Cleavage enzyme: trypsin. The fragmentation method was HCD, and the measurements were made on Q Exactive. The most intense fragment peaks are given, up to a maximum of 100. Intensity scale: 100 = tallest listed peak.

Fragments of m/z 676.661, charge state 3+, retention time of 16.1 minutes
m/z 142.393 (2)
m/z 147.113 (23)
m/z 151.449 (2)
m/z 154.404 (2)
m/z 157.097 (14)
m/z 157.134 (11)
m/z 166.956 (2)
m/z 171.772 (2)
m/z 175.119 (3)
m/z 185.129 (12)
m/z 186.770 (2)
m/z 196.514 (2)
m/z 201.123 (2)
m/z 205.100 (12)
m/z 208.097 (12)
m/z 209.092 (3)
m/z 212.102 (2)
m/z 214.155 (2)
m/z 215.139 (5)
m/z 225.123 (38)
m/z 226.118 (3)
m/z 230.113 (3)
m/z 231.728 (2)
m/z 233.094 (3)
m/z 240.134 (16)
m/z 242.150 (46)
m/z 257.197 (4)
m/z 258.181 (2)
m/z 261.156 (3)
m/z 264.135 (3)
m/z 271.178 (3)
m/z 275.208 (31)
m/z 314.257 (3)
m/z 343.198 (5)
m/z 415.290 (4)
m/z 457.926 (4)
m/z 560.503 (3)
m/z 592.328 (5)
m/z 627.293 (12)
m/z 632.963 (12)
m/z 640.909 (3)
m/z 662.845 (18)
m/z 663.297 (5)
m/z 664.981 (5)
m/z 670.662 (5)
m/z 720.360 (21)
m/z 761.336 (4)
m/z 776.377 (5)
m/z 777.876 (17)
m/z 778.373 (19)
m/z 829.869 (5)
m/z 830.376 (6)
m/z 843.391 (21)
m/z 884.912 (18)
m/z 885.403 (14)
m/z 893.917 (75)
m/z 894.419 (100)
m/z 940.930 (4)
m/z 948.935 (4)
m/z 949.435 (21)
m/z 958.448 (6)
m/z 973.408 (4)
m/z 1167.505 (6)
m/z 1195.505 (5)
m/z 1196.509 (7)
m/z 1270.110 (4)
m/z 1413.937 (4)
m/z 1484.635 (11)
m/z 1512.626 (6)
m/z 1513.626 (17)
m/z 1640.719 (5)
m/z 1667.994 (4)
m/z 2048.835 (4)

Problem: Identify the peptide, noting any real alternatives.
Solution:
* IQTMDDQSDRFVTSEKK (near certain)

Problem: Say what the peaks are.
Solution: 147.113 y1, 275.208 y2, 592.328 y5, 662.845 y11++, 720.360 y12++, 777.876 y13++, 843.391 y14++, 893.917 y15++, 242.150 b2, 343.198 b3, 257.197 y2-H2O, 258.181 y2-NH3, 884.912 y15-H2O++, 885.403 y15-NH3++, 948.935 y16-H2O++, 949.435 y16-NH3++, 225.123 b2-NH3, 214.155 a2, 670.662 prec-H2O+++, 201.123 internal VT, 205.100 internal TM-CO, 212.102 internal QT-H2O, 230.113 internal QT, 233.094 internal TM, 778.373 y13++ 13C, 894.419 y15++ 13C

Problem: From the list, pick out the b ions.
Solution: b2 and b3.

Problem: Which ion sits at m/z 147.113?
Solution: At m/z 147.113: y1, corresponding to the last residue (K), charge 1+.

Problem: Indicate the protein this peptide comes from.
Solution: Protein HflC (hflC, B6EMQ4), residues 69 to 85.

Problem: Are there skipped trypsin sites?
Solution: Number missed: 2, directly after R10 and K16.